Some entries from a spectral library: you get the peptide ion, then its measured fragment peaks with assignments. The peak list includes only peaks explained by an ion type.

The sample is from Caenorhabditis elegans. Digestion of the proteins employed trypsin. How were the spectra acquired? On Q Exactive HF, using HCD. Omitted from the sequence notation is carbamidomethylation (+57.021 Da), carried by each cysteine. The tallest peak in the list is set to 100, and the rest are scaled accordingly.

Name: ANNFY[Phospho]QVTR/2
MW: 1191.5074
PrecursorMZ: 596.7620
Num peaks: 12
84.045 18 imm(Q-NH3)
87.056 33 imm(N)
120.081 26 imm(F)
158.092 21 a2
169.062 19 b2-NH3
175.120 40 y1
186.087 80 b2
276.165 25 y2
375.234 24 y3
503.292 65 y4
746.323 100 y5
893.383 30 y6
Estimated confidence: 0.99

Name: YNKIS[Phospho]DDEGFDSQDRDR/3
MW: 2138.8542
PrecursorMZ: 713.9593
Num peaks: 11
175.119 33 y1
223.627 10 y3²⁺
278.114 11 b2
388.687 50 y6²⁺
519.288 9 b4
612.768 31 y10²⁺
670.282 28 y11²⁺
681.299 34 precursor-H3PO4³⁺
762.300 56 y13-H3PO4²⁺
818.847 100 y14-H3PO4²⁺
882.902 13 y15-H3PO4²⁺
Estimated confidence: 0.99

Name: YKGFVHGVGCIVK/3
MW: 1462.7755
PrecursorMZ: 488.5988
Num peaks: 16
110.071 31 imm(H)
120.081 14 imm(F)
129.102 100 y1-H2O
130.086 17 y1-NH3
136.076 54 imm(Y)
147.113 22 y1
177.101 3 internal-GF-CO
205.096 5 internal-GF
246.180 4 y2
435.236 11 y8²⁺
441.225 4 internal-GFVH
576.315 6 y5
586.816 29 y11²⁺
650.866 6 y12²⁺
732.400 20 y7
869.464 12 y8
Estimated confidence: 0.99